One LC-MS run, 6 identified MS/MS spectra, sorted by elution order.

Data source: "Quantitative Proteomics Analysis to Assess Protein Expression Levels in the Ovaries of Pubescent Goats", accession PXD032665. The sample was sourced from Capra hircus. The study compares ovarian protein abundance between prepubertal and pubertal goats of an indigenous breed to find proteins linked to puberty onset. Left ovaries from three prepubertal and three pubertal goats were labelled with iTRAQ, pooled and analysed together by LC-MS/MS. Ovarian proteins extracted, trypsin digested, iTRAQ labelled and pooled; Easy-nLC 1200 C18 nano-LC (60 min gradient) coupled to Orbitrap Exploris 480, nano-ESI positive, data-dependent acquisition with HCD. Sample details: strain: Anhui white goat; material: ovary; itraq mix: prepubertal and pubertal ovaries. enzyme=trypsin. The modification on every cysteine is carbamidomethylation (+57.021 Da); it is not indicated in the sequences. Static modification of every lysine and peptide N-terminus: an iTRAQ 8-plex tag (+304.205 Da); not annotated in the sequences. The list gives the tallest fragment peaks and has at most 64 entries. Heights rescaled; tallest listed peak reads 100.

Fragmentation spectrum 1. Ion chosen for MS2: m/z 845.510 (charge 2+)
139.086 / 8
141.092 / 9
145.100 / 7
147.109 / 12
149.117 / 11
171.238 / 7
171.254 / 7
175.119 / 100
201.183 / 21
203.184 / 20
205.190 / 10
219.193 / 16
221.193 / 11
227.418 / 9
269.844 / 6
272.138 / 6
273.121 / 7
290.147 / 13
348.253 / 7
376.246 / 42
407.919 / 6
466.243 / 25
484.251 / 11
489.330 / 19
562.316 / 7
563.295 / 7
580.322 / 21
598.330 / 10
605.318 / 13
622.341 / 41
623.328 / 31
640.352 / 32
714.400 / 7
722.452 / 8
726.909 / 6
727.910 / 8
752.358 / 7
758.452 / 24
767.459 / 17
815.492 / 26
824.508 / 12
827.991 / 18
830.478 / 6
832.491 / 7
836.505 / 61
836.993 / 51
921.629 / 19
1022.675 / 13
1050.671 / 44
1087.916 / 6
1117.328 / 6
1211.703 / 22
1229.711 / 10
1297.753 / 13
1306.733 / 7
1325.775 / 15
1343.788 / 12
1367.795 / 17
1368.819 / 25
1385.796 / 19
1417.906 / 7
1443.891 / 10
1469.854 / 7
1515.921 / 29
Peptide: ALKEPPRDR (95%)
Chemical formula: C60[13C]14H128N22[15N]2O20
Explained intensity: 51%
Precursor neutral mass: 1689.005 Da
Fragment ions:
y1 175.119
y2-H2O 272.138
y2-NH3 273.121
y2 290.147
a1 348.253
b1 376.246
b2 489.330
y5-H2O 622.341
y5-NH3 623.328
y5 640.352
y6-NH3 752.358
b8²⁺ 758.452
p-H2O²⁺ 836.505
p-NH3²⁺ 836.993
b3 921.629
a4 1022.675
b4 1050.671
y8-NH3 1297.753
b8 1515.921

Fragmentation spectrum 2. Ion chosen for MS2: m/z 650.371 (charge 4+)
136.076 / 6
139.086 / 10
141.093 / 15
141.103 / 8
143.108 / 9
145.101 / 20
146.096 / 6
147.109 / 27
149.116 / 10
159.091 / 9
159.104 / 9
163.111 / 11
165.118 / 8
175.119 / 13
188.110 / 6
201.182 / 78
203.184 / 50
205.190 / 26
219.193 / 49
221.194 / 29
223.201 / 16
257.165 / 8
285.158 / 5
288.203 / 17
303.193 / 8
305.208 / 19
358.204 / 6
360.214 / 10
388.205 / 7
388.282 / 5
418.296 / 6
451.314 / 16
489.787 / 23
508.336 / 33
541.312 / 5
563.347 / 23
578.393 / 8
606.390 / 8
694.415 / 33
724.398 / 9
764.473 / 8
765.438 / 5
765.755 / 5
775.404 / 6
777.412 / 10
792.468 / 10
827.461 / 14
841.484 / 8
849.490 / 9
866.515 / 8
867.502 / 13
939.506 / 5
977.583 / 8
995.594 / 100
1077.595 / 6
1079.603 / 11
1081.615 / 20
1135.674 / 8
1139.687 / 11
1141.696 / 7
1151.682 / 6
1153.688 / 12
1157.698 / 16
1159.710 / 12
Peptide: LGEKDTSLYRPALEELR (90%)
Chemical formula: C101[13C]14H192N30[15N]2O35
Explained intensity: 7%
Organism: Capra hircus
Precursor neutral mass: 2597.455 Da
Fragment ions:
Imm-Y 136.076
y1 175.119
y2 288.203
b1 418.296
y12²⁺ 724.398
y7 827.461
b5 1151.682

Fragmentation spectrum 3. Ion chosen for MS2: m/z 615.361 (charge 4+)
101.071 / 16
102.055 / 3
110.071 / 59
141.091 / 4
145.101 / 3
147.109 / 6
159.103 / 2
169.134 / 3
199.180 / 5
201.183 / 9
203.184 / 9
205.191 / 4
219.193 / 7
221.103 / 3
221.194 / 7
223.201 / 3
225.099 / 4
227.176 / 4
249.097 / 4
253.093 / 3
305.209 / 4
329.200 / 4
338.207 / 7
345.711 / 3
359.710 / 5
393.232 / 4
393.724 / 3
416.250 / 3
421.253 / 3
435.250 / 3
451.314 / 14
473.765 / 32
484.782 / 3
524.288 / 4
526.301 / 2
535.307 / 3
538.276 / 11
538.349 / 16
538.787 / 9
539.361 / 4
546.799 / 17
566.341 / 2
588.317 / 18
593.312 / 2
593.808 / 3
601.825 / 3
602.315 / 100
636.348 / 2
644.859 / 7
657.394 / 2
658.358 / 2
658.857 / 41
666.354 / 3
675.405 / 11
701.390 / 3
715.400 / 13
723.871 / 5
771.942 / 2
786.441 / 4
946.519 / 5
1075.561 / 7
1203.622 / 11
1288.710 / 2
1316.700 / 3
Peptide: RQELDEQILLLQHSK (99%)
Chemical formula: C94[13C]14H184N30[15N]2O32
Explained intensity: 69%
Precursor neutral mass: 2457.415 Da
Fragment ions:
Imm-Q 101.071
Imm-E 102.055
Imm-H 110.071
int. IL-CO 199.180
int. HS 225.099
int. IL 227.176
y3-H2O²⁺ 329.200
y3²⁺ 338.207
b3²⁺ 359.710
y4-H2O²⁺ 393.232
y4-NH3²⁺ 393.724
b4²⁺ 416.250
y1 451.314
b5²⁺ 473.765
y2 538.349
b7-H2O²⁺ 593.312
b7-NH3²⁺ 593.808
b7²⁺ 602.315
y3-H2O 657.394
b8²⁺ 658.857
y3 675.405
b3-NH3 701.390
b9²⁺ 715.400
b10²⁺ 771.942
y4-NH3 786.441
b5 946.519
b6 1075.561
b7 1203.622
a8 1288.710
b8 1316.700

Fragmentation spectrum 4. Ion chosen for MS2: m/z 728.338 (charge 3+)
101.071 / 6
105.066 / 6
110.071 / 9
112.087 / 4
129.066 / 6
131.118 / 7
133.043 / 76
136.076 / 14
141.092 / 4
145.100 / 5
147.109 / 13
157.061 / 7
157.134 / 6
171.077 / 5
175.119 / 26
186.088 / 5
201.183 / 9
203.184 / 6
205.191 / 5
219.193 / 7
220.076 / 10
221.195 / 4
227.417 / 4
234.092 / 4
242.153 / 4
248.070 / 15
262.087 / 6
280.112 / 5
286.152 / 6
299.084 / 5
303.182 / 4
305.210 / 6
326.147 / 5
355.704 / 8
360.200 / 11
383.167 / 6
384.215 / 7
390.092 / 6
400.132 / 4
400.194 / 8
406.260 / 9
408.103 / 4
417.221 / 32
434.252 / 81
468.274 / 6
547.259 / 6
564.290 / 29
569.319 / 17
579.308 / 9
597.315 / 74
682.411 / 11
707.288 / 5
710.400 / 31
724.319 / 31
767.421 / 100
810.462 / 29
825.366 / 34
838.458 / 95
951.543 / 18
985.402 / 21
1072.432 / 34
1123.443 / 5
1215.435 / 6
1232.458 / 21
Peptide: EYLGAICSCTCFGGQR (99%)
Chemical formula: C84[13C]7H143N26[15N]O29S3
Explained intensity: 86%
Organism: Capra hircus
Precursor neutral mass: 2181.992 Da
Fragment ions:
Imm-Q 101.071
Imm-R-NH3 112.087
int. GA 129.066
Imm-C(cam) 133.043
Imm-Y 136.076
y1 175.119
int. GQ 186.088
int. CS-CO 220.076
int. CT-CO 234.092
int. CS 248.070
int. CT 262.087
y2-NH3 286.152
y2 303.182
intact tag 305.210
y3 360.200
int. CSC-H2O 390.092
y4-NH3 400.194
a1 406.260
int. CSC 408.103
y4 417.221
b1 434.252
y5-NH3 547.259
y5 564.290
a2 569.319
b2-H2O 579.308
b2 597.315
a3 682.411
y6-NH3 707.288
b3 710.400
y6 724.319
b4 767.421
a5 810.462
y7 825.366
b5 838.458
b6 951.543
y8 985.402
y9 1072.432
y10-NH3 1215.435
y10 1232.458

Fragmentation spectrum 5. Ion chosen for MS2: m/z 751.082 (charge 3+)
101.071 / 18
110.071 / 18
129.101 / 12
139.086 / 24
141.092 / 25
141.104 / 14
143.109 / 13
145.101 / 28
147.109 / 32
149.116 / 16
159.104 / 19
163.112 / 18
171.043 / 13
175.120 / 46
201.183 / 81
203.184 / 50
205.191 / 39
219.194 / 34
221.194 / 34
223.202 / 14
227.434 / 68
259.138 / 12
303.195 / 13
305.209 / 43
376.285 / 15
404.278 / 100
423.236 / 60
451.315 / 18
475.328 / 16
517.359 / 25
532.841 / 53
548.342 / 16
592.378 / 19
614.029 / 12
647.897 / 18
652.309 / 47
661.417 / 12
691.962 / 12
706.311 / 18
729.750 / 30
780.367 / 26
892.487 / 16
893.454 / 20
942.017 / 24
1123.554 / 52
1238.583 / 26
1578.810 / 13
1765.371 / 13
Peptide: VIKDFM[+15.9949]IQGGDFTR (99%)
Chemical formula: C87[13C]14H163N25[15N]2O28S
Explained intensity: 41%
Precursor neutral mass: 2250.224 Da
Fragment ions:
Imm-Q 101.071
y1 175.120
y2-NH3 259.138
a1 376.285
b1 404.278
y3 423.236
b3²⁺ 475.328
b2 517.359
b4²⁺ 532.841
y6 652.309
int. IKD 661.417
p-CH4SO³⁺ 729.750
y7 780.367
y8 893.454
y10-CH4SO 1123.554
y11-CH4SO 1238.583

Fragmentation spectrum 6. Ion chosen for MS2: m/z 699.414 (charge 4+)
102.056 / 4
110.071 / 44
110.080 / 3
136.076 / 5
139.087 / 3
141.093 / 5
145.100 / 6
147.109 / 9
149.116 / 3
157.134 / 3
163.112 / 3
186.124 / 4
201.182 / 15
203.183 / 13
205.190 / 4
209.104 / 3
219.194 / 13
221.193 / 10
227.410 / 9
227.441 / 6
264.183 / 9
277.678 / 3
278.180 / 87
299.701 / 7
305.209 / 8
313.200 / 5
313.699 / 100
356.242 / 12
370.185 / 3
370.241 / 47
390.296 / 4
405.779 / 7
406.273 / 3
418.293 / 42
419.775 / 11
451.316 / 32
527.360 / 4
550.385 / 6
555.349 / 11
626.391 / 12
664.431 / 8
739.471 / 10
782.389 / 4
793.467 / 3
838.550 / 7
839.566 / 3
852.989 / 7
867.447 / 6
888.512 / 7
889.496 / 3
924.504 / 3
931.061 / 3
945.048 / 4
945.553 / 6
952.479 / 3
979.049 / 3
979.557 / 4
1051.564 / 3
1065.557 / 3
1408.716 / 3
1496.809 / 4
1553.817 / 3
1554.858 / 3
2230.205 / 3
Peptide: LHALVVGPGLGRDDALLENVK (99%)
Chemical formula: C111[13C]14H212N34[15N]2O35
Explained intensity: 70%
Precursor neutral mass: 2793.627 Da
Fragment ions:
Imm-E 102.056
Imm-H 110.071
int. HA 209.104
b2²⁺ 278.180
intact tag 305.209
b3²⁺ 313.699
b4²⁺ 370.241
a1 390.296
b1 418.293
b5²⁺ 419.775
y1 451.316
a2 527.360
y2 550.385
b2 555.349
b3 626.391
y3 664.431
b4 739.471
y4 793.467
b5 838.550
b14²⁺ 852.989
b15²⁺ 888.512
b16²⁺ 945.048
b16²⁺ iso1 945.553
y16²⁺ 979.049
y16²⁺ iso1 979.557